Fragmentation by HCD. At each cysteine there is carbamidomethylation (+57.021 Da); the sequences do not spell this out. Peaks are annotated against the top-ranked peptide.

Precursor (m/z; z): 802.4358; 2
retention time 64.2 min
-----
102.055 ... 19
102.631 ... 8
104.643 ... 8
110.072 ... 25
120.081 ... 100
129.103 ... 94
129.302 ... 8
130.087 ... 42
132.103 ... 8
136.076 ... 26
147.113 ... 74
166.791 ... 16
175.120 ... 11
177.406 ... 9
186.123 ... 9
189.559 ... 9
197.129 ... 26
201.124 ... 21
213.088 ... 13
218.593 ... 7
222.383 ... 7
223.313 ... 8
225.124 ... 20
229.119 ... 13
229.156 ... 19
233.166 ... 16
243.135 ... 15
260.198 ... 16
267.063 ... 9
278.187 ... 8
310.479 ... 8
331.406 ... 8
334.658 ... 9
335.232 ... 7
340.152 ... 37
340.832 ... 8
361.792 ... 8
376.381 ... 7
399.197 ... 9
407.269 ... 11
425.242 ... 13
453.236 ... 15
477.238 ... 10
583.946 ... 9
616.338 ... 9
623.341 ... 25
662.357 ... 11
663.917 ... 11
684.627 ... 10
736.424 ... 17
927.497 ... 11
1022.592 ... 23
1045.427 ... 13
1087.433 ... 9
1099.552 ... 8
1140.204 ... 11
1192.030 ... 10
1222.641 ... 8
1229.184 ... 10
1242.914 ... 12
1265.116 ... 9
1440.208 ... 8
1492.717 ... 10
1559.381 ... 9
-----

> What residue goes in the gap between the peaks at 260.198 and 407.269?
Gap of 147.071 observed, consistent with residue mass 147.068 for phenylalanine (F).

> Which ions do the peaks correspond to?
102.055 (Imm-E) | 120.081 (Imm-F) | 129.103 (y1-H2O) | 130.087 (y1-NH3) | 147.113 (y1) | 197.129 (a2) | 225.124 (b2) | 260.198 (y2) | 340.152 (b3) | 407.269 (y3) | 425.242 (a4) | 453.236 (b4) | 477.238 (int ITDF) | 623.341 (y5) | 736.424 (y6) | 1022.592 (y9)

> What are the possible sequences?
  (-17.03)-QIDLETGKITDFIK (confident)

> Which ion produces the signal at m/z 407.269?
Peak m/z 407.269 -> y3: the last 3 residues (FIK), charge 1+.

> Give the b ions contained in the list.
b2, b3 and b4.

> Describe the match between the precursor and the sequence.
A theoretical m/z of 802.4325 puts the error at +4.1 ppm.